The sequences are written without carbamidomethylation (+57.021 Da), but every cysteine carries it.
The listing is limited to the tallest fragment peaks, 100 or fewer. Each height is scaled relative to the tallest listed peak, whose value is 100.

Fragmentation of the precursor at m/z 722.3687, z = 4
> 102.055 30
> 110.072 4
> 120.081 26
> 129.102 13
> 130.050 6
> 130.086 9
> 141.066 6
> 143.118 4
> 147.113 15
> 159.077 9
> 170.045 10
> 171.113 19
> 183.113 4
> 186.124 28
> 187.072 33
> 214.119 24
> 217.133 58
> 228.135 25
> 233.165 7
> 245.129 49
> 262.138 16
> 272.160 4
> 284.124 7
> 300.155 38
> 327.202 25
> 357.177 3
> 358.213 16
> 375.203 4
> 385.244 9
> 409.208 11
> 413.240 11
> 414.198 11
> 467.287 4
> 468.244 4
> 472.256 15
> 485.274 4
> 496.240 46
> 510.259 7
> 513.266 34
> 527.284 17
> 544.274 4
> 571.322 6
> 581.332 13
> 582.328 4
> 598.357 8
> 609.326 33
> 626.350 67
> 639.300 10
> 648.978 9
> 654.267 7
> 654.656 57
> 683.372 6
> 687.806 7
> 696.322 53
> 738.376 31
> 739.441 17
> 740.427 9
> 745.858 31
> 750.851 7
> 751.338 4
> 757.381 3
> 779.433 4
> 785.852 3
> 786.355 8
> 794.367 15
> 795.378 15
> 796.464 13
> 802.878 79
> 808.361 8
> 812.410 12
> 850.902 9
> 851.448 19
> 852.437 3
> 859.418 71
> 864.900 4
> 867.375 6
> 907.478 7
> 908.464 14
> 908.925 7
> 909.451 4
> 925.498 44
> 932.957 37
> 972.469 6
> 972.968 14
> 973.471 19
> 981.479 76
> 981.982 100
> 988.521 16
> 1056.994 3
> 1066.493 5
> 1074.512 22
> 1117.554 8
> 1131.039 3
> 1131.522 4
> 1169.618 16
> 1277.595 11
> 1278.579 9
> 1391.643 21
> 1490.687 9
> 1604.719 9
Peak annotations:
  102.06 immonium E
  110.07 immonium H
  120.08 immonium F
  143.12 a2
  159.08 int(GE-CO)
  171.11 b2
  186.12 int(NV-CO)
  187.07 int(GE)
  214.12 int(NV)
  217.13 int(PF-CO)
  228.14 int(IN)
  245.13 int(PF)
  272.16 a3
  284.12 int(GEP)
  300.16 b3
  327.20 int(INV)
  357.18 int(EIN)
  358.21 int(PFL)
  375.20 int(FLN)
  385.24 a4
  413.24 b4
  414.20 int(GEIN)
  472.26 int(PFLN)
  510.26 b5-NH3
  527.28 b5
  571.32 int(PFLNV)
  598.36 a6
  609.33 b6-NH3
  626.35 b6
  639.30 y10++
  654.66 y16+++
  687.81 y11-NH3++
  696.32 y11++
  738.38 y6
  739.44 b7
  745.86 y12++
  779.43 b8-NH3
  794.37 y13-NH3++
  796.46 b8
  802.88 y13++
  850.90 y14-NH3++
  859.42 y14++
  907.48 b9-H2O
  908.46 b9-NH3
  925.50 b9
  932.96 y15++
  972.47 y16-H2O++
  972.97 y16-NH3++
  973.47 y16-NH3++ 13C
  981.48 y16++
  981.98 y16++ 13C
  988.52 y8
  1074.51 y18++
  1117.55 y9
  1169.62 b11
  1277.60 y10
  1391.64 y11
Leading candidate: LGEINVIGEPFLNVNCEHIKSFDKN
Match confidence: confident, 99%
Error: +2.6 ppm; Explained intensity: 78%; Organism: Homo sapiens; Measured neutral mass: 2885.446 Da

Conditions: The sample material stems from Homo sapiens. Conditions of this sample: extract: diGly (K-epsilon-GG) ubiquitin remnant enrichment; method: triplex SILAC (light/medium/heavy), basic reversed-phase fractionation, Q Exactive; silac mix: light DMSO, medium lenalidomide 1 uM, heavy lenalidomide 10 uM; fraction: 2. Fragmented using HCD.